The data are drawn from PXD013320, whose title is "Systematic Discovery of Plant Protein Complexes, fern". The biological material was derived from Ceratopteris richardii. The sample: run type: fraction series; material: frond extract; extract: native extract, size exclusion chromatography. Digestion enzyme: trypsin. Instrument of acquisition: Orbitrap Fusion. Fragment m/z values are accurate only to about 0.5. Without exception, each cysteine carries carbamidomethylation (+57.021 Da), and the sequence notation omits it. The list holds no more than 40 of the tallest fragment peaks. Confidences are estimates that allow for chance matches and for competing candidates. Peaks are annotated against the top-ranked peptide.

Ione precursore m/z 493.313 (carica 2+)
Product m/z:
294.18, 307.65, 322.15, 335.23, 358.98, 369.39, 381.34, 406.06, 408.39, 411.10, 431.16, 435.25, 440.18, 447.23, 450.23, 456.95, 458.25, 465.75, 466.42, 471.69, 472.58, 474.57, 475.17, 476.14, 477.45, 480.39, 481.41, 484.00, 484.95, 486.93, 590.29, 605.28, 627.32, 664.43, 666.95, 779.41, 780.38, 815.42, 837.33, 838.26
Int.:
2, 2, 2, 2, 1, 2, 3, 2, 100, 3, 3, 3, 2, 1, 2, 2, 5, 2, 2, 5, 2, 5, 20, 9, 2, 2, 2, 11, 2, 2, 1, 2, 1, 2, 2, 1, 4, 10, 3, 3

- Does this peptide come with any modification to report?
  Modifications to report: none.

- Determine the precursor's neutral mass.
  Neutral mass = 2 × (m/z − 1.00728) = 984.611 Da.

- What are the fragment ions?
  435.25 [y3 +IFR]; 815.42 [y7]; 408.39 [y7++]; 381.34 [b4]; 664.43 [b7 +LGI]; 475.17 [y4-NH3]; 484.00 [p-H2O++]

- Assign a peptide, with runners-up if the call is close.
  GIPILGIFR
Assignment confidence: 90%
Next best: nothing close

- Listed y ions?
  y3 and y7.

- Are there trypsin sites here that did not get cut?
  None were missed.

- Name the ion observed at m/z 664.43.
  The ion at m/z 664.43 is b7, corresponding to the first 7 residues (GIPILGI), charge 1+.